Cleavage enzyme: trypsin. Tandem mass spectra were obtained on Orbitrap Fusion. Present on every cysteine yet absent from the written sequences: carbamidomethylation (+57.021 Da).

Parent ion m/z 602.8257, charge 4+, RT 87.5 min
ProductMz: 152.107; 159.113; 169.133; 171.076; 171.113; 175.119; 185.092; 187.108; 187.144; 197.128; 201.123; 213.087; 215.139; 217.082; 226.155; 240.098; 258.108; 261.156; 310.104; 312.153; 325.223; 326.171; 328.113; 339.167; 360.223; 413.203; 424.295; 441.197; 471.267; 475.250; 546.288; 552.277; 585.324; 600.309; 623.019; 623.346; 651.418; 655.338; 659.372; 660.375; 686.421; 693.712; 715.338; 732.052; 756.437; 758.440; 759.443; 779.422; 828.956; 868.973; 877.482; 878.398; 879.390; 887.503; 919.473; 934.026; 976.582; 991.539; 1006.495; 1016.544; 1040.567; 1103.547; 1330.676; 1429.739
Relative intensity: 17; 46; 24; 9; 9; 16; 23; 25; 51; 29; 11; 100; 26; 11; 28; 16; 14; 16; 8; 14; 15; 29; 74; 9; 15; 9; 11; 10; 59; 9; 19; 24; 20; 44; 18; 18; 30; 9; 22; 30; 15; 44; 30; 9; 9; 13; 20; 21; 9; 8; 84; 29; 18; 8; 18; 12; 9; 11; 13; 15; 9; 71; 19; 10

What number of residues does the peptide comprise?
21 residues long.

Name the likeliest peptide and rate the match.
LTDPDLPVKVNLPKYDEPAQR, 99%

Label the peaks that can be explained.
213.087 is internal DP, 877.482 is y15(2+), 328.113 is internal DPD, 1103.547 is y9, 471.267 is y4, 187.144 is a2, 600.309 is y5, 693.712 is y18(3+), 715.338 is y6, 651.418 is internal PVKVNL, 878.398 is y7, 326.171 is internal PDL, 197.128 is b2-18, 226.155 is internal PK, 215.139 is b2, 552.277 is y9(2+), 185.092 is internal DP-28, 779.422 is y13(2+), 585.324 is y15(3+), 1330.676 is y11, 623.019 is y16(3+), 175.119 is y1, 325.223 is internal PVK, 312.153 is b3-18, 1006.495 is y8, 934.026 is y16(2+), 991.539 is y17(2+), 424.295 is internal PVKV, 217.082 is internal TD, 1429.739 is y12, 441.197 is internal DPDL, 828.956 is y14(2+), 732.052 is y19(3+), 868.973 is y15-17(2+)

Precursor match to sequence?
The deviation from the calculated m/z of 602.8260 is -0.4 ppm.

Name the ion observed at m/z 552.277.
m/z 552.277: y9(2+), the last 9 residues (PKYDEPAQR), charge 2+.

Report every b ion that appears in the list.
b2.